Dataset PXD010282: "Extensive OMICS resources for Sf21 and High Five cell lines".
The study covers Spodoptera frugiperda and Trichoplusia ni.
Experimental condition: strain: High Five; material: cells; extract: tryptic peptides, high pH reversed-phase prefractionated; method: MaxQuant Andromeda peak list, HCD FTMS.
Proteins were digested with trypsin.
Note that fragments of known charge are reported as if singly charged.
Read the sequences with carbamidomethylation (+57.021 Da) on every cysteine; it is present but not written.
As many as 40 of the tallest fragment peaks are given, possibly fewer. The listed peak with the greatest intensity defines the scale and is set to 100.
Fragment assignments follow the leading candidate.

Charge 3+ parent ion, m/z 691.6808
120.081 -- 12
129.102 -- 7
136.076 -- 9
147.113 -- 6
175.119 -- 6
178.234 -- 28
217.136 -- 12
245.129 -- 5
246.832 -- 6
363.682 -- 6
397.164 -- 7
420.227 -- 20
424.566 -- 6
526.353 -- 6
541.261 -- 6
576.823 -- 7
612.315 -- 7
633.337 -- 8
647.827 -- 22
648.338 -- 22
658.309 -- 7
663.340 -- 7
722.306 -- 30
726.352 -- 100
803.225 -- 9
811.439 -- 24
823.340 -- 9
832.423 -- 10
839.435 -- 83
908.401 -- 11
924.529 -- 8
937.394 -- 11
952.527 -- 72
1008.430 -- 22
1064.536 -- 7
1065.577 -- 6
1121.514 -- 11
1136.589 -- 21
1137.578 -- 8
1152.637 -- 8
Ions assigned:
mz,ion
129.102,y1-H2O
147.113,y1
363.682,b6²⁺
420.227,b7²⁺
612.315,b5
658.309,y6-CH4SO
722.306,y6
726.352,b6
811.439,a7
823.340,y7
839.435,b7
924.529,a8
937.394,y8
952.527,b8
1008.430,y9
1121.514,y10
Assignment: [Formyl]-RIENANILIANTPM[Oxidation]DTDK 0.40; or [Formyl]-RLENANILIANTPM[Oxidation]DTDK 0.40
I/L variants: identical fragment masses.